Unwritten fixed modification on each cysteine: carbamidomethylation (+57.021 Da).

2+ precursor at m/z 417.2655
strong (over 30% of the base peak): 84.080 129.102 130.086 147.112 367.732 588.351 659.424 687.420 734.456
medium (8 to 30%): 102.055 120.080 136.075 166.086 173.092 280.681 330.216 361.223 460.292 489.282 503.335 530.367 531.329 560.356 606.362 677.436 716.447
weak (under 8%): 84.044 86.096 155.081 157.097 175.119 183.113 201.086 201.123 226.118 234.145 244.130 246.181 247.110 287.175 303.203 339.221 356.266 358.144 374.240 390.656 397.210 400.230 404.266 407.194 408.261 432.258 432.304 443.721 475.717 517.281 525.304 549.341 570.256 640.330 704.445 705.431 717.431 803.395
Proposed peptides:
1) VGFKVGVK (confident)
Chemical formula: C40H68N10O9
Calculated mass: 832.5171 Da
Precursor error: -0.8 ppm
Matched intensity: 74%
Measured neutral mass: 832.516 Da
Fragment annotation: 84.080 is K-NH3 immonium; 120.080 is F immonium; 129.102 is a2+; 130.086 is y1-NH3+; 147.112 is y1+; 157.097 is b2+; 246.181 is y2+; 303.203 is y3+; 339.221 is y6++; 367.732 is y7++; 404.266 is a4+; 408.261 is p-H2O++; 432.258 is b4+; 503.335 is a5+; 530.367 is y5+; 531.329 is b5+; 560.356 is a6+; 588.351 is b6+; 659.424 is a7+; 677.436 is y6+; 687.420 is b7+; 717.431 is y7-NH3+; 734.456 is y7+

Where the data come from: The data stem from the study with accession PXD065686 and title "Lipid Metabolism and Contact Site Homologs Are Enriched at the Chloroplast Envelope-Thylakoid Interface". The origin of the sample is Lathyrus oleraceus. Pea chloroplasts were lysed, and membranes were separated on discontinuous then continuous sucrose gradients. Fractions were TCA-precipitated, gel-loaded and digested in-gel with trypsin. Peptides were run by nano-LC-MS/MS on a CSH C18 column with an Orbitrap Eclipse and searched with Mascot. Sample conditions: material: chloroplast membrane fraction; extract: sucrose gradient membrane fraction, in-gel tryptic digest. The protease here was trypsin. Data acquired on Orbitrap Eclipse.